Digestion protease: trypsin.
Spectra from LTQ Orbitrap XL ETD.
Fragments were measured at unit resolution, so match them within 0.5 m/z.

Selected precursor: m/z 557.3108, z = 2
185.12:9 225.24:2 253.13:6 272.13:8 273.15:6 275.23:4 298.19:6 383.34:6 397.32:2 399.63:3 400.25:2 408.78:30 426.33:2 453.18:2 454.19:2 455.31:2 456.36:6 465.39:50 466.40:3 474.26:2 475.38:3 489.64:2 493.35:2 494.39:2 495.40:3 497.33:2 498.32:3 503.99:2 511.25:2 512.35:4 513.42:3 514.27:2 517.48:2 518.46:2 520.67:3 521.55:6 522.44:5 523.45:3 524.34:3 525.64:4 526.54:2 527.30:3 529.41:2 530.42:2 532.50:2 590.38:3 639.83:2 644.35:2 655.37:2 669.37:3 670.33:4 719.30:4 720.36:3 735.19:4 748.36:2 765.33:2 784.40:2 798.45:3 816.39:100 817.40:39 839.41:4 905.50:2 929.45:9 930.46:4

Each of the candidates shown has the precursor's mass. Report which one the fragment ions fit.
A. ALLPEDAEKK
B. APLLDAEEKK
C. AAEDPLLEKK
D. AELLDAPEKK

A, peptide ALLPEDAEKK. Matched b and y ions stand at 14 for A, 4 for B, 5 for C and 4 for D.

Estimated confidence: secure, 99%
Assignments: 275.23 y2+ | 590.38 y5+ | 719.30 y6+ | 816.39 y7+ | 408.78 y7++ | 929.45 y8+ | 465.39 y8++ | 185.12 b2+ | 298.19 b3+ | 524.34 b5+ | 839.41 b8+ | 798.45 y7-H2O+ | 817.40 y7+ isotope | 930.46 y8+ isotope